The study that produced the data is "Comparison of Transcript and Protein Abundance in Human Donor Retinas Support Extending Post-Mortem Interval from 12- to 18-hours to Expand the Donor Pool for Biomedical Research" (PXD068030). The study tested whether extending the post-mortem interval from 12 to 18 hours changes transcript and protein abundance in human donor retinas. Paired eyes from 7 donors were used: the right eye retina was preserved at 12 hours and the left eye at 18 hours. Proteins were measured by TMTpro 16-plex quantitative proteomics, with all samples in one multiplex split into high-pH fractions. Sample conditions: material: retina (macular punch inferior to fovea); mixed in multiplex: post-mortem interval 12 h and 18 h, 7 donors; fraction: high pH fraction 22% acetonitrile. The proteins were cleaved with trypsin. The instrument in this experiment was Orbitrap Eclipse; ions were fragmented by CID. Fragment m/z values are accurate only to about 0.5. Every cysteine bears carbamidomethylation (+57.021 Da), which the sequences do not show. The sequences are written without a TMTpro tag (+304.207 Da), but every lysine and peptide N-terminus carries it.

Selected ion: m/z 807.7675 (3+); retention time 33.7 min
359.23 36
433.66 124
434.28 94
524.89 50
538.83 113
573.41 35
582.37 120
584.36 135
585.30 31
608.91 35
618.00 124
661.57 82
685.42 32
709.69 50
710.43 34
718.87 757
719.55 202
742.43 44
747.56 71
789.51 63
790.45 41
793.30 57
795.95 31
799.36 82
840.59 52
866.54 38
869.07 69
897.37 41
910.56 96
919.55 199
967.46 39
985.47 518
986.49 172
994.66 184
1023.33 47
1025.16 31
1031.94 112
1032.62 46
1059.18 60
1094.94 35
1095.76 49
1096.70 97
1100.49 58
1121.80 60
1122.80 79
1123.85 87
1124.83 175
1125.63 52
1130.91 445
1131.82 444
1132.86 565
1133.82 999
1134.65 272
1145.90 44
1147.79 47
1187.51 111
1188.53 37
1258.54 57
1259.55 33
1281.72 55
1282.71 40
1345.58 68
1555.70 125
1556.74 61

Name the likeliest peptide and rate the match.
EKPLSASDGEGGTPQPSR
Confidence in the match: near certain, 99%

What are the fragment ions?
359.23  y3
433.66  b2(2+)
434.28  b1
538.83  b4(2+)
582.37  b5(2+)
584.36  y5
618.00  b6(2+)
661.57  b7(2+)
685.42  y6
718.87  b8(2+)
742.43  y7
747.56  b9(2+)
799.36  y8
840.59  b11(2+)
866.54  b2
869.07  b12(2+)
910.56  b13-H2O(2+)
919.55  b13(2+)
967.46  y10-H2O
985.47  y10
986.49  y10+i
994.66  y17(2+)
1031.94  b15(2+)
1100.49  y11
1123.85  b17(2+)
1187.51  y12
1188.53  y12+i
1258.54  y13
1259.55  y13+i
1345.58  y14
1555.70  y16
1556.74  y16+i

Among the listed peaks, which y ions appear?
y3, y5, y6, y7, y8, y10, y11, y12, y13, y14, y16 and y17.

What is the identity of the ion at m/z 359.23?
The annotation at m/z 359.23 is y3, which stands for the last 3 residues (PSR), charge 1+.

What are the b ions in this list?
b1, b2, b4, b5, b6, b7, b8, b9, b11, b12, b13, b15 and b17.

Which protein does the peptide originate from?
Protein bassoon (BSN, Q9UPA5), residues 1451 to 1468.